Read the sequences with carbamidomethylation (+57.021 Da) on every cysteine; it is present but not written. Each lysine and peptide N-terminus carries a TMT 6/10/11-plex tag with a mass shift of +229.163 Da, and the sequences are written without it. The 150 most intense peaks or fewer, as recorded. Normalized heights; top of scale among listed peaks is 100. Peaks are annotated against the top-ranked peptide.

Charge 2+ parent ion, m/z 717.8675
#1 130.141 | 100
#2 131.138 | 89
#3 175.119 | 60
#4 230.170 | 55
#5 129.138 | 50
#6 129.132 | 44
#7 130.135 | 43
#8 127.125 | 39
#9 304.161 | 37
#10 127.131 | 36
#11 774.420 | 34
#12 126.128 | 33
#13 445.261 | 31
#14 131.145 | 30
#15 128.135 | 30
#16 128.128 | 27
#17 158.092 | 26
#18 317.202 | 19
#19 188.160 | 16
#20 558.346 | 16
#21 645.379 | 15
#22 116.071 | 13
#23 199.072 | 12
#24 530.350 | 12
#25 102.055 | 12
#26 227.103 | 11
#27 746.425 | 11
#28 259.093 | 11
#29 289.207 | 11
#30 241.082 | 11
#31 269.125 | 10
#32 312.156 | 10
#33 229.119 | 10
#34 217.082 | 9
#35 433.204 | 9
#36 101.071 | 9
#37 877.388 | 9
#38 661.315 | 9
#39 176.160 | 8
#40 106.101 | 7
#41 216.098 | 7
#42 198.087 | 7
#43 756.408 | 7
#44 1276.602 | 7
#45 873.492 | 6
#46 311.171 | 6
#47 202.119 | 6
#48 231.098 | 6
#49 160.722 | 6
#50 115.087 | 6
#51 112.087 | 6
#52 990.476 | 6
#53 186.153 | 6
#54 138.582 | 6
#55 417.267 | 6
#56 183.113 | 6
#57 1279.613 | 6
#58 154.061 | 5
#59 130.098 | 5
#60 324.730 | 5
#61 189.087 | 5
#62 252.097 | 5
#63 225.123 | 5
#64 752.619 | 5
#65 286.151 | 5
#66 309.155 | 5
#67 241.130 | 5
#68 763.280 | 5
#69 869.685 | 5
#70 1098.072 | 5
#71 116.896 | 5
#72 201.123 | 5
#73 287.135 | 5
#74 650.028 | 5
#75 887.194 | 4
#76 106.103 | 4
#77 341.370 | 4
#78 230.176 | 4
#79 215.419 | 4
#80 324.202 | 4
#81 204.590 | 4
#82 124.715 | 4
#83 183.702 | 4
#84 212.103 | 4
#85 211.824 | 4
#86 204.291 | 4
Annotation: immonium Q at 101.071; immonium E at 102.055; immonium R-NH3 at 112.087; reporter ion at 126.128; reporter ion at 127.125; reporter ion at 127.131; reporter ion at 128.128; reporter ion at 128.135; reporter ion at 129.132; reporter ion at 129.138; reporter ion at 130.135; reporter ion at 130.141; reporter ion at 131.138; reporter ion at 131.145; y1-NH3 at 158.092; y1 at 175.119; int. LS-H2O at 183.113; int. SE-CO at 189.087; int. SE-H2O at 199.072; int. LS at 201.123; int. SE at 217.082; int. EV at 229.119; cleaved tag at 230.170; int. EE-CO at 231.098; int. EE-H2O at 241.082; int. EE at 259.093; y2-H2O at 286.151; y2-NH3 at 287.135; a1 at 289.207; y2 at 304.161; b1 at 317.202; a2 at 417.267; y3 at 433.204; b2 at 445.261; a3 at 530.350; b3 at 558.346; b4 at 645.379; y5 at 661.315; a5 at 746.425; b5-H2O at 756.408; b5 at 774.420; b6 at 873.492; y7 at 877.388; y8 at 990.476
Candidate: SQLSEVEEER [99%]
Formula: C56[13C]4H100N15[15N]O24
Error: +0.2 ppm
Share of listed intensity explained: 80%
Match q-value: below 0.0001
Source protein: LD10183p (CG4639, Q8T0D1)
Position in protein: 83-92
Taxon: Drosophila melanogaster
Measured neutral mass: 1433.720 Da
Order taken from the database: none

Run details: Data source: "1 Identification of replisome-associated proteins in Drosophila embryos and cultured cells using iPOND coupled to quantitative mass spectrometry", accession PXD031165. Species of origin: Drosophila melanogaster. Experimental condition: material: whole embryos; time: 3-5 h after egg laying (post-MZT); extract: iPOND streptavidin pull-down of EdU-labelled nascent chromatin; multiplexed conditions: EdU pulse and thymidine chase replicates. Enzyme used for proteolysis: trypsin. Fragmentation = HCD.